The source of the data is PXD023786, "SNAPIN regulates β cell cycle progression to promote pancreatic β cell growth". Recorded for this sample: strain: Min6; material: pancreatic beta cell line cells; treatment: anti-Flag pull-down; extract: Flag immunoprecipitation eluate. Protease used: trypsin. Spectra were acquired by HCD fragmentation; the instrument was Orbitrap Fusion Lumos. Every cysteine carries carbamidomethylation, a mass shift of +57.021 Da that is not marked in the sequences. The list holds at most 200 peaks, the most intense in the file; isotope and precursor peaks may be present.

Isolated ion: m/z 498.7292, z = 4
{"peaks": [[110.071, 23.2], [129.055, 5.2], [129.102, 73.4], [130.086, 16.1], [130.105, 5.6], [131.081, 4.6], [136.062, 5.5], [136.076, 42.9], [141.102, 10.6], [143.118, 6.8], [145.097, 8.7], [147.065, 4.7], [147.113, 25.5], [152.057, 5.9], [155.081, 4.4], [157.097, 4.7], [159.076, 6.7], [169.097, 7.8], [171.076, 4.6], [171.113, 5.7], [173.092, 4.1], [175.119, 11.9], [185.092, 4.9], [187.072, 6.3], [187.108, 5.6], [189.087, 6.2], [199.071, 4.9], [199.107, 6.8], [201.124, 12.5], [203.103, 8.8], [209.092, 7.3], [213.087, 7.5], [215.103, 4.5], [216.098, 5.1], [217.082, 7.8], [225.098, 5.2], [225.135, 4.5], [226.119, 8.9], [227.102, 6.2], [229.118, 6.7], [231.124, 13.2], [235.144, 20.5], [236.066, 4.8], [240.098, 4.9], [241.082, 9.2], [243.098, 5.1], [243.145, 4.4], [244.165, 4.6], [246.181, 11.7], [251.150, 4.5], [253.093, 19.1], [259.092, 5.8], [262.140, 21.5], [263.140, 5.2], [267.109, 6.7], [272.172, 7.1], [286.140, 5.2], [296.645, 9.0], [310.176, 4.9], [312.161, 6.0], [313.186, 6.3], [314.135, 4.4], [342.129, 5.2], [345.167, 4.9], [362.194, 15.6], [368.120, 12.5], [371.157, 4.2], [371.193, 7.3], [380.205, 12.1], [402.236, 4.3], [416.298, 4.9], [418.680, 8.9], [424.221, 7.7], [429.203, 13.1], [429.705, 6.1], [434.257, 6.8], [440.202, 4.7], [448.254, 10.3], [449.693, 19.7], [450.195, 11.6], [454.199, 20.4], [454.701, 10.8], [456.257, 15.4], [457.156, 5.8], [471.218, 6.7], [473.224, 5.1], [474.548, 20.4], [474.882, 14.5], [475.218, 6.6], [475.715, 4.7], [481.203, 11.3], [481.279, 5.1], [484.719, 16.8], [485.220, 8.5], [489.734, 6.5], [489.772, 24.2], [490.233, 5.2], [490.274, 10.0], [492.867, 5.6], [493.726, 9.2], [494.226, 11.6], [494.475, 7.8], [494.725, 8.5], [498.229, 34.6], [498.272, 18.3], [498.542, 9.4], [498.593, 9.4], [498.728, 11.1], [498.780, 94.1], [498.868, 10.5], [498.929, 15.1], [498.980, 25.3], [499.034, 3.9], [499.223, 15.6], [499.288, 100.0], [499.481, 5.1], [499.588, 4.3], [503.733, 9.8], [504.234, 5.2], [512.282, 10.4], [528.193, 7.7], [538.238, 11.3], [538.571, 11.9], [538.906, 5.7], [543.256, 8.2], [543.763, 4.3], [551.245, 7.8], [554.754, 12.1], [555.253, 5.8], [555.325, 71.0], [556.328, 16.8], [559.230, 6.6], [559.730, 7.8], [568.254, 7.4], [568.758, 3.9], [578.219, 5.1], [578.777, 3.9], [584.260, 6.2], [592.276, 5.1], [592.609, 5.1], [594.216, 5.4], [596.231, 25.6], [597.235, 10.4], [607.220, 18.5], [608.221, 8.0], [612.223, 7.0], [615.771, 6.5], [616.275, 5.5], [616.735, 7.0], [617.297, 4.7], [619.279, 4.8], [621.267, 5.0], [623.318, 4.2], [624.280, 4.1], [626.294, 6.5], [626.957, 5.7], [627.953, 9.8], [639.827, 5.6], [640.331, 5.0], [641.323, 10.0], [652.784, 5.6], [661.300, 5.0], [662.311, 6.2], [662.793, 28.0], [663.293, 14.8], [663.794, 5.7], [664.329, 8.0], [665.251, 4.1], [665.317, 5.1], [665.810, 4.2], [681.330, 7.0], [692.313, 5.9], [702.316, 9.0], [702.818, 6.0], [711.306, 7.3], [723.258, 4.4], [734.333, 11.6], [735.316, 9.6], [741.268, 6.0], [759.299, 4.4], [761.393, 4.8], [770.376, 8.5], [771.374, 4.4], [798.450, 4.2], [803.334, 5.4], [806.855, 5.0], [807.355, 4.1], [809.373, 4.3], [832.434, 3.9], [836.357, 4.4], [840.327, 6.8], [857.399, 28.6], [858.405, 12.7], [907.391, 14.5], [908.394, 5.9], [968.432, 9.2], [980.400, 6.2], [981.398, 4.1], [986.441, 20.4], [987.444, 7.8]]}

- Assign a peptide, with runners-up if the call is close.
  NKHPDEDAVESEEHEVK
Estimated confidence: almost certain

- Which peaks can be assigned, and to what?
  immonium H (110.071), y1-H2O (129.102), y1-NH3 (130.086), y1-H2O isotope (130.105), y1 (147.113), b2-H2O (225.135), b2-NH3 (226.119), b2 (243.145), y2 (246.181), internal DAV (286.140), b5++ (296.645), y5-H2O++ (312.161), internal PDE (342.129), b3-H2O (362.194), b3 (380.205), b7++ (418.680), y7++ (429.203), y7++ isotope (429.705), b8++ (454.199), b8++ isotope (454.701), internal PDED (457.156), y8-H2O++ (484.719), y8-H2O++ isotope (485.220), y8++ (493.726), p-H2O++++ (494.226), p-NH3++++ (494.475), p-NH3++++ isotope (494.725), p++++ (498.728), b9++ (503.733), b9++ isotope (504.234), y4 (512.282), internal PDEDA (528.193), y14+++ (538.238), y14+++ isotope (538.571), y14+++ 2nd isotope (538.906), y9++ (543.256), y9++ isotope (543.763), b10++ (568.254), b10++ isotope (568.758), y10++ (578.777), y5-H2O (623.318), y5 (641.323), y14++ (806.855), y14++ isotope (807.355), b7 (836.357), y7 (857.399), y7 isotope (858.405), b8 (907.391), b8 isotope (908.394), y8-H2O (968.432), y8 (986.441), y8 isotope (987.444)

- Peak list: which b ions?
  b2, b3, b5, b7, b8, b9 and b10.

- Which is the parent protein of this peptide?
  Serine/threonine-protein phosphatase 4 regulatory subunit 2 (Ppp4r2, Q0VGB7), residues 230 to 246.

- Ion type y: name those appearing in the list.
  y1, y2, y4, y5, y7, y8, y9, y10 and y14.

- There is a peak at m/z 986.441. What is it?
  That peak, m/z 986.441, is y8: the last 8 residues (ESEEHEVK), charge 1+.